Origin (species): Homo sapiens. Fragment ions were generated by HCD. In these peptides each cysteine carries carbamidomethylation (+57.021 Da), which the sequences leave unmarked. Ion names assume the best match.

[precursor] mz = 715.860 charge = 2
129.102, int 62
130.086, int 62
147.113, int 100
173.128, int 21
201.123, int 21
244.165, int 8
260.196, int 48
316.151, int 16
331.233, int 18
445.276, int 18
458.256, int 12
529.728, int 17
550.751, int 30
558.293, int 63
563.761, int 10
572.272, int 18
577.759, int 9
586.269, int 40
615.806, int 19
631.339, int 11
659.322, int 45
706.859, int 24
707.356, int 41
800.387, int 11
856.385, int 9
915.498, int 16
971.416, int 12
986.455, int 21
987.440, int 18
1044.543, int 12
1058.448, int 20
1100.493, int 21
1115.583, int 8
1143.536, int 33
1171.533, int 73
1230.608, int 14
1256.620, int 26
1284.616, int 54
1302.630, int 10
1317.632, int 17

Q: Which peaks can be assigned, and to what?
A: 147.113 is y1 +K, 260.196 is y2 +L, 331.233 is y3 +A, 445.276 is y4 +N, 631.339 is y6 +GE, 915.498 is y8 +QR, 458.256 is y8²⁺, 1044.543 is y9 +E, 1115.583 is y10 +A, 558.293 is y10²⁺, 1230.608 is y11 +D, 615.806 is y11²⁺, 1317.632 is y12 +S, 659.322 is y12²⁺, 201.123 is b2 +IS, 316.151 is b3 +D, 800.387 is b7, 986.455 is b9 +GE, 1100.493 is b10 +N, 550.751 is b10²⁺, 1171.533 is b11 +A, 586.269 is b11²⁺, 1284.616 is b12 +L, 129.102 is y1-H2O, 130.086 is y1-NH3, 577.759 is b11-NH3²⁺, 173.128 is a2, 1143.536 is a11, 1256.620 is a12, 706.859 is parent-H2O²⁺, 707.356 is parent-NH3²⁺

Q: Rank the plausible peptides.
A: {"ISDAEQRGENALK": "90%"}

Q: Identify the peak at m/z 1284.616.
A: m/z 1284.616 is b12: the first 12 residues (ISDAEQRGENAL), charge 1+.

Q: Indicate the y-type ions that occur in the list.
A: y1, y2, y3, y4, y6, y8, y9, y10, y11 and y12.

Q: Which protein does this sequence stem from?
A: Keratin, type II cytoskeletal 1 (KRT1, P04264), residues 426 to 438.

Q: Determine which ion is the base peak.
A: mz=147.113; ion=y1; description=the last residue (K), charge 1+